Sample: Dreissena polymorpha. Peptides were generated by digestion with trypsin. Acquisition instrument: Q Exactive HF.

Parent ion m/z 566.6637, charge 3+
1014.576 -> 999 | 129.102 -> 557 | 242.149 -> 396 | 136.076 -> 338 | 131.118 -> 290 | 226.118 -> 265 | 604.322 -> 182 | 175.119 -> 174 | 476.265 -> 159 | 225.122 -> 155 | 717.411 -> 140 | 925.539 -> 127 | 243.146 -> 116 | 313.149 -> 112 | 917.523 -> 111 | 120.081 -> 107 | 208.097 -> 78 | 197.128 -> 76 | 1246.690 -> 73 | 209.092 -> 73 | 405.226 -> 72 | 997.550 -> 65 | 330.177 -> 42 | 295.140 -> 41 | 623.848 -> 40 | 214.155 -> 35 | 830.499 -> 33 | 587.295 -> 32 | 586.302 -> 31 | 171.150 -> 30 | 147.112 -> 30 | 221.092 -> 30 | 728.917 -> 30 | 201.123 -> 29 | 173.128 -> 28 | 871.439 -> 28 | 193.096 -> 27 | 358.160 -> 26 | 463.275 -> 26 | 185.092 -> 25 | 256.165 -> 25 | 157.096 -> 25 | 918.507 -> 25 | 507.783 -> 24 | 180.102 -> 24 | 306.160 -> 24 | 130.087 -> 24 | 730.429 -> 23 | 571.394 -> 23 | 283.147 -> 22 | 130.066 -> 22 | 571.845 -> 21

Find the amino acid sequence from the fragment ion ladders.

A precursor at m/z 566.6637 with charge 3+ means a neutral mass of 1696.969 Da.

Stepping through the y ions from the C-terminus, beginning from water plus a proton (19.018):
y1 175.119: +156.101 = R
y2 306.160: +131.041 = M
y3 405.226: +99.066 = V
y4 476.265: +71.039 = A
y5 604.322: +128.057 = Q
y6 717.411: +113.089 = L/I
y7 830.499: +113.088 = L/I
y8 917.523: +87.024 = S
y9 1014.576: +97.053 = P
From the final y ion to the whole peptide (MH+): 683.40 = an unassigned stretch

These singly charged ions give only part of the sequence: <gap 683.40>PSLLQAVMR. Each L may be isoleucine.

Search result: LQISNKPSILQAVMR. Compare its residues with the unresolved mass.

LQISNK accounts for the 683.40 gap (calc. 683.397).
Its calculated mass is 1696.966 Da, and the precursor gives 1696.969.

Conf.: high, 99%
Ion assignments:
* 175.119 = y1 +R
* 306.160 = y2 +M
* 405.226 = y3 +V
* 476.265 = y4 +A
* 604.322 = y5 +Q
* 717.411 = y6 +L
* 830.499 = y7 +I
* 917.523 = y8 +S
* 1014.576 = y9 +P
* 571.845 = y10^2 +K
* 728.917 = y13^2 +ISN
* 242.149 = b2 +LQ
* 587.295 = y5-NH3
* 997.550 = y9-NH3
* 225.122 = b2-NH3
* 214.155 = a2
* 157.096 = internal-PS-CO
* 173.128 = internal-IS-CO
* 185.092 = internal-PS
* 201.123 = internal-IS
* 243.146 = internal-NK
* 330.177 = internal-SNK